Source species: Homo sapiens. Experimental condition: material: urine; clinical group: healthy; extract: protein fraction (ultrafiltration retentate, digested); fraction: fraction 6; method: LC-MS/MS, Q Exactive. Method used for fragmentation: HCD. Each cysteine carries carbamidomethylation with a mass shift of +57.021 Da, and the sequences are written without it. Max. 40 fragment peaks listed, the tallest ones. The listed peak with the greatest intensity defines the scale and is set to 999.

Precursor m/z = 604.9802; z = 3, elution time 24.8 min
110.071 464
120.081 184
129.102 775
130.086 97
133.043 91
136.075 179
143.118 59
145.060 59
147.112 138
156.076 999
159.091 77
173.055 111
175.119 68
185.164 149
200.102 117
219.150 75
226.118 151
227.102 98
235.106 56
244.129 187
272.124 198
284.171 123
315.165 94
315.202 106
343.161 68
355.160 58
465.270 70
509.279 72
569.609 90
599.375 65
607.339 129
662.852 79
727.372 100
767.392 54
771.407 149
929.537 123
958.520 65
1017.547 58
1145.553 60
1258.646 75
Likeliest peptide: N(deam)GVAQEPVHLDSPAIKH (firm, 99%)
PTMs: deamidation on N1; Elemental formula: C79H125N23O26; Calculated mass: 1811.9166 Da; Error: +1.2 ppm; Intensity explained: 53%; Protein match: Alpha-1B-glycoprotein (A1BG, P04217); Residues: 63-79; Measured neutral mass: 1811.919 Da; Stretches of unproven order: N1-G2, Q5-E6, P7-V8, H9-I15
Ion assignments:
y(1): 156.076
imm(H): 110.071
b(3): 272.124
a(3): 244.129
y(14)^2: 771.407
y(11)^2: 607.339
y(2): 284.171
internal AQ: 200.102
b(2): 173.055
y(13)-NH3^2: 727.372
internal EP: 227.102
a(4): 315.165
y(12)-H2O^2: 662.852
y(9)^2: 509.279
b(4): 343.161
a(2): 145.060
y(9): 1017.547
internal QEP: 355.160